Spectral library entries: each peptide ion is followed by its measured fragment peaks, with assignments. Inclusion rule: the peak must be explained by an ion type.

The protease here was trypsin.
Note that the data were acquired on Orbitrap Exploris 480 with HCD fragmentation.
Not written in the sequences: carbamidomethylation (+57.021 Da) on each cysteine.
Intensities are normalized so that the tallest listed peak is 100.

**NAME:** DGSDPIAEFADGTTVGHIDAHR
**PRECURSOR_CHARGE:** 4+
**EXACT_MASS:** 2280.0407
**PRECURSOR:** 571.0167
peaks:
[102.055,20%] [immonium E]
[110.072,6%] [immonium H]
[120.081,100%] [immonium F]
[145.061,6%] [a_2]
[173.055,8%] [b_2]
[175.119,17%] [y_1]
[201.087,10%] [AE internal]
[244.091,8%] [ADG internal]
[375.113,8%] [b_4]
[383.215,11%] [y_3]
[403.208,7%] [y_7++]
[472.165,9%] [b_5]
[498.243,9%] [y_4]
[503.265,8%] [y_9++]
[582.298,15%] [y_11++]
[585.250,11%] [b_6]
[630.813,6%] [y_12-H2O++]
[639.812,26%] [y_12++]
[656.290,14%] [b_7]
[675.332,20%] [y_13++]
[748.391,11%] [y_6]
[748.864,14%] [y_14++]
[767.317,7%] [b_8-H2O]
[785.329,19%] [b_8]
[805.404,26%] [y_7]
[904.478,7%] [y_8]
[932.396,6%] [b_9]
[1005.524,5%] [y_9]
//
Chance of being right: 0.99

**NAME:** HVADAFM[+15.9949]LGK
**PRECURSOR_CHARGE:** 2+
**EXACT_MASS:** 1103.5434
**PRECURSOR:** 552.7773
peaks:
[110.071,46%] [immonium H]
[129.102,54%] [y_1-H2O]
[130.086,6%] [y_1-NH3]
[147.113,17%] [y_1]
[204.134,33%] [y_2]
[209.139,43%] [a_2]
[237.134,35%] [b_2]
[258.109,8%] [ADA internal]
[286.139,14%] [VAD internal]
[520.779,14%] [precursor-CH4SO++]
[641.300,8%] [b_6]
[724.336,100%] [b_7-CH4SO]
[804.424,21%] [y_8-CH4SO]
[837.419,57%] [b_8-CH4SO]
[868.421,33%] [y_8]
[903.492,6%] [y_9-CH4SO]
[967.491,11%] [y_9]
//
Chance of being right: 0.99

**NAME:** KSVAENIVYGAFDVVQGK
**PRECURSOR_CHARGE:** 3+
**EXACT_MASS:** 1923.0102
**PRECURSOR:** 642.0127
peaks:
[101.071,57%] [immonium Q]
[102.055,31%] [immonium E]
[120.081,51%] [immonium F]
[129.102,20%] [y_1-H2O]
[136.076,100%] [immonium Y]
[147.112,14%] [y_1]
[204.134,20%] [y_2]
[315.167,11%] [b_6++]
[332.192,22%] [y_3]
[431.261,21%] [y_4]
[530.331,20%] [y_5]
[629.324,54%] [b_6]
[645.358,38%] [y_6]
[742.408,89%] [b_7]
[792.424,40%] [y_7]
[841.476,66%] [b_8]
[863.459,18%] [y_8]
[920.484,65%] [y_9]
[1083.545,64%] [y_10]
[1132.602,14%] [b_11]
//
Chance of being right: 0.99

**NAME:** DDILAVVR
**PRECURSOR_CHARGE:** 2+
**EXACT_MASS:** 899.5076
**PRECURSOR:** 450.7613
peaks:
[143.118,3%] [AV-CO internal]
[171.113,2%] [AV internal]
[175.119,13%] [y_1]
[185.129,1%] [LA internal]
[199.180,8%] [IL-CO internal]
[203.066,12%] [a_2]
[227.175,5%] [IL internal]
[231.061,23%] [b_2]
[257.161,4%] [y_2-NH3]
[274.187,5%] [y_2]
[284.198,2%] [LAV internal]
[316.150,9%] [a_3]
[326.134,1%] [b_3-H2O]
[344.145,21%] [b_3]
[356.228,2%] [y_3-NH3]
[373.256,17%] [y_3]
[444.293,76%] [y_4]
[457.227,3%] [b_4]
[528.266,2%] [b_5]
[557.377,100%] [y_5]
[670.460,18%] [y_6]
[785.490,1%] [y_7]
//
Chance of being right: 0.99

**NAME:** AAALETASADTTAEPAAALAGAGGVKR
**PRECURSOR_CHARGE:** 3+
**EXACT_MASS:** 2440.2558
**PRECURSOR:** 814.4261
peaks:
[115.087,8%] [a_2]
[143.081,29%] [b_2]
[157.134,10%] [AL-CO internal]
[169.097,17%] [PA internal]
[175.119,13%] [y_1]
[185.128,10%] [AL internal]
[214.118,80%] [b_3]
[240.134,6%] [PAA internal]
[243.134,10%] [LE internal]
[256.165,6%] [AAL internal]
[299.208,23%] [a_4]
[314.170,9%] [ALE internal]
[327.203,22%] [b_4]
[385.210,9%] [AALE internal]
[428.252,8%] [a_5]
[456.243,15%] [b_5]
[516.325,8%] [y_5]
[539.283,11%] [b_6-H2O]
[557.298,11%] [b_6]
[569.837,21%] [y_13++]
[610.322,14%] [b_7-H2O]
[628.332,11%] [b_7]
[644.385,23%] [y_7]
[697.351,5%] [b_8-H2O]
[715.423,26%] [y_8]
[770.928,13%] [y_17++]
[863.960,14%] [y_19++]
[864.460,24%] [y_19++ 13C]
[899.542,18%] [y_10]
[907.475,38%] [y_20++]
[907.974,47%] [y_20++ 13C]
[942.992,21%] [y_21++]
[943.493,28%] [y_21++ 13C]
[970.583,12%] [y_11]
[993.518,30%] [y_22++]
[994.016,48%] [y_22++ 13C]
[1049.040,6%] [y_23-H2O++]
[1049.521,9%] [y_23-NH3++]
[1058.042,20%] [y_23++]
[1058.537,34%] [y_23++ 13C]
[1138.670,100%] [y_13]
[1267.709,17%] [y_14]
[1338.747,13%] [y_15]
[1439.797,6%] [y_16]
//
Chance of being right: 0.99

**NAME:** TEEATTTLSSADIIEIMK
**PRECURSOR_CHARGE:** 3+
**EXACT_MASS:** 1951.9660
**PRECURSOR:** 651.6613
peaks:
[129.102,44%] [y_1-H2O]
[147.113,41%] [y_1]
[203.103,69%] [a_2]
[231.098,61%] [b_2]
[278.156,32%] [y_2]
[520.281,28%] [y_4]
[716.311,50%] [b_7-H2O]
[734.318,34%] [b_7]
[746.451,30%] [y_6]
[861.476,100%] [y_7]
[932.514,54%] [y_8]
[1019.549,55%] [y_9]
[1106.577,85%] [y_10]
//
Chance of being right: 0.99